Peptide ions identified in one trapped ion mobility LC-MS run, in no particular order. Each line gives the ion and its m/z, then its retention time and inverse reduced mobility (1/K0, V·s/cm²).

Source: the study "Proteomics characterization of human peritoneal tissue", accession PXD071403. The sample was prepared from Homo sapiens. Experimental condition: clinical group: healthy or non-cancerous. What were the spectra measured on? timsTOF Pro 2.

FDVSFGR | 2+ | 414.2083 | 20.3 min | 0.747
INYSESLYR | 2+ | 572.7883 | 16.4 min | 0.878
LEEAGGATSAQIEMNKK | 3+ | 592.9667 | 10.3 min | 0.879
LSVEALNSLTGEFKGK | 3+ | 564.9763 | 28.9 min | 0.844
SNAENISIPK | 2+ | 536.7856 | 12.8 min | 0.848
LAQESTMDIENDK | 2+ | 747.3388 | 13.1 min | 0.976
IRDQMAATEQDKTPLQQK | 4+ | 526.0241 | 9.5 min | 0.808
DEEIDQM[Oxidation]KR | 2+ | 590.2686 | 5.0 min | 0.848
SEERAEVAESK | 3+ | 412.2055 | 4.3 min | 0.710
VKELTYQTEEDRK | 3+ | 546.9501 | 7.2 min | 0.806
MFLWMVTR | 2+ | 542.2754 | 33.1 min | 0.831
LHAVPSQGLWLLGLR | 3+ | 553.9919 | 32.7 min | 0.824
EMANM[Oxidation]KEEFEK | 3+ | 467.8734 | 7.4 min | 0.728
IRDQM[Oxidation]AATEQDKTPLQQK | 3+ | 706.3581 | 7.1 min | 0.916
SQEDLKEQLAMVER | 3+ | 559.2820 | 20.9 min | 0.793
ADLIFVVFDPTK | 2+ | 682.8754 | 36.9 min | 0.946
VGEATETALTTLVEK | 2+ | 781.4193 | 26.4 min | 1.023
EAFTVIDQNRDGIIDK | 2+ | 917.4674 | 20.9 min | 1.113
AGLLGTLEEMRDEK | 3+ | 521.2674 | 28.3 min | 0.786
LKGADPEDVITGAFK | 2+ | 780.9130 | 26.1 min | 1.019
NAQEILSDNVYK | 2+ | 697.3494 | 19.0 min | 0.961
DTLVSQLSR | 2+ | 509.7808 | 18.8 min | 0.830
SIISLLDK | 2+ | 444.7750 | 27.6 min | 0.768
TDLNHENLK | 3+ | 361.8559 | 6.4 min | 0.702
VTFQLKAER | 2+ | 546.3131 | 12.5 min | 0.877
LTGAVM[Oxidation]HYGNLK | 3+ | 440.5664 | 9.8 min | 0.761
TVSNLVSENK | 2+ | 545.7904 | 9.5 min | 0.846
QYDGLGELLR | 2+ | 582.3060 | 27.8 min | 0.886
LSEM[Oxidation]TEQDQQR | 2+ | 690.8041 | 5.7 min | 0.912
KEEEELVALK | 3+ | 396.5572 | 12.5 min | 0.690
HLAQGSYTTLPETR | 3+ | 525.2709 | 12.2 min | 0.838
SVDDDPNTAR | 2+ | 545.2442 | 5.5 min | 0.804
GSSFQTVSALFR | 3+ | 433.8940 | 30.3 min | 0.742
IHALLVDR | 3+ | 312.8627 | 11.9 min | 0.686
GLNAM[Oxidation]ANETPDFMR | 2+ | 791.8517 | 20.7 min | 0.993
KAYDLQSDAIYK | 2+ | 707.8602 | 14.5 min | 0.958
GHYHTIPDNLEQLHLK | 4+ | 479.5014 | 18.2 min | 0.787
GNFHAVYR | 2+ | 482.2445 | 7.6 min | 0.811
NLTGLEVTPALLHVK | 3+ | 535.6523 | 28.0 min | 0.863
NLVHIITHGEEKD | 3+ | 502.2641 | 12.9 min | 0.764
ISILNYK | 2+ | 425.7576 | 19.6 min | 0.738
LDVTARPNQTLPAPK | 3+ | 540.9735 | 13.8 min | 0.852
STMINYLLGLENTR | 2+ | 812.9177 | 36.4 min | 1.021
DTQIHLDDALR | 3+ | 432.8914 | 18.0 min | 0.745
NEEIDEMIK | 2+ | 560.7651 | 18.4 min | 0.858
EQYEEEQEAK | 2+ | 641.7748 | 6.3 min | 0.909
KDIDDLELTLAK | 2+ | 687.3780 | 22.7 min | 0.978
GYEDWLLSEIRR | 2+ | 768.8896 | 32.4 min | 1.038
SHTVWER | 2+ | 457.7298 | 7.4 min | 0.787
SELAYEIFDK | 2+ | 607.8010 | 27.5 min | 0.885
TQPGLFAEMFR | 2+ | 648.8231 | 32.9 min | 0.897
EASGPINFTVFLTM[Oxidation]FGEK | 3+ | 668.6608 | 40.3 min | 0.886
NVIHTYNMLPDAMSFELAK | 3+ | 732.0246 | 31.7 min | 0.890
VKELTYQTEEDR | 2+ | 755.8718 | 9.0 min | 0.983
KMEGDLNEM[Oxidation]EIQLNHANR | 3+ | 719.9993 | 13.3 min | 0.911
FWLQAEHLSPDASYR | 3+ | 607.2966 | 25.6 min | 0.869
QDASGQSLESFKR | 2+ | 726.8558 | 11.6 min | 0.956
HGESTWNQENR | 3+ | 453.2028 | 5.9 min | 0.746
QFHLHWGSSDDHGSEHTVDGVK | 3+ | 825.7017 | 14.1 min | 0.927
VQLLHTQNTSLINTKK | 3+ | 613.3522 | 13.3 min | 0.879